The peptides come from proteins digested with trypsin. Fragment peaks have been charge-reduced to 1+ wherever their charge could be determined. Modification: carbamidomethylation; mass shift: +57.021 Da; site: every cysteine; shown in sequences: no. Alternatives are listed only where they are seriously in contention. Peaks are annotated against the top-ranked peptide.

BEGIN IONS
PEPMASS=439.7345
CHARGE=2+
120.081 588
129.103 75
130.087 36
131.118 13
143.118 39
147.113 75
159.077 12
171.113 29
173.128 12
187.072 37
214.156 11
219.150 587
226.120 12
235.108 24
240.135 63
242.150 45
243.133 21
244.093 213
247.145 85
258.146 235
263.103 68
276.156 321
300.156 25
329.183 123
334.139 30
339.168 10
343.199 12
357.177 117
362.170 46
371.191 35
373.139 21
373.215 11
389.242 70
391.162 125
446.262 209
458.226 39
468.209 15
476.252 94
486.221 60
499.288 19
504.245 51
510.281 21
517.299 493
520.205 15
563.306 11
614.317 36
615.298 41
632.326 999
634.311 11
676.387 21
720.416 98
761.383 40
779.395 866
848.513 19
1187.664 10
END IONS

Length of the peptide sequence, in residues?
8 residues long.

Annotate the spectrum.
| m/z | ion |
|---|---|
| 147.113 | y1 |
| 276.156 | y2 |
| 389.242 | y3 |
| 446.262 | y4 |
| 517.299 | y5 |
| 632.326 | y6 |
| 779.395 | y7 |
| 247.145 | b2 |
| 362.170 | b3 |
| 129.103 | y1-H2O |
| 130.087 | y1-NH3 |
| 258.146 | y2-H2O |
| 499.288 | y5-H2O |
| 614.317 | y6-H2O |
| 615.298 | y6-NH3 |
| 761.383 | y7-H2O |
| 219.150 | a2 |
| 143.118 | internal GI-CO |
| 159.077 | internal DA-CO |
| 171.113 | internal GI |
| 187.072 | internal DA |
| 235.108 | internal FD-CO |
| 242.150 | internal AGI |
| 243.133 | internal IE |
| 244.093 | internal DAG |
| 263.103 | internal FD |
| 300.156 | internal GIE |
| 334.139 | internal FDA |
| 357.177 | internal DAGI |
| 371.191 | internal AGIE |
| 391.162 | internal FDAG |
| 120.081 | imm(F) |

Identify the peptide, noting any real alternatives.
VFDAGIEK (firm)

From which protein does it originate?
Antichymotrypsin-2-like isoform X1 (LOC113492637, A0A7E5VCJ0, Trichoplusia ni), residues 151 to 158.

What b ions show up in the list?
b2 and b3.